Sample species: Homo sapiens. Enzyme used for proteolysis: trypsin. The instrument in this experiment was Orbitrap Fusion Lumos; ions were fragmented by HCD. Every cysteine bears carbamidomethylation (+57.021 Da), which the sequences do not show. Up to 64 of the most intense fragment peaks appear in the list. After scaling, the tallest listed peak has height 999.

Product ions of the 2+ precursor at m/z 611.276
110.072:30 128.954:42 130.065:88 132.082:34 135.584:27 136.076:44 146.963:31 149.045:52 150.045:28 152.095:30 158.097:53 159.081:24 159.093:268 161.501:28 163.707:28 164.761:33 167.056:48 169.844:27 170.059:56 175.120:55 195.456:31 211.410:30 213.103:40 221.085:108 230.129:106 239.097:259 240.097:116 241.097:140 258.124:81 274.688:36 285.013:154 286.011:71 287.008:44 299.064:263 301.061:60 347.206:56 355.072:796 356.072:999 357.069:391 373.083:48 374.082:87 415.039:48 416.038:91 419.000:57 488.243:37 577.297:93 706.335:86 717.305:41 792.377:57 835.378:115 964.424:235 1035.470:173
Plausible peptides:
1) WAEEETETAR [probable]
Matched intensity: 21% | Backbone bonds with an ion: 7 of 9 | Precursor neutral mass: 1220.537 Da | Order not fixed by the main ion series: T6-E7, T8-A9
Identified fragments: 159.093 = immonium W | 175.120 = y1 | 230.129 = a2 | 258.124 = b2 | 347.206 = y3 | 577.297 = y5 | 706.335 = y6 | 835.378 = y7 | 964.424 = y8 | 1035.470 = y9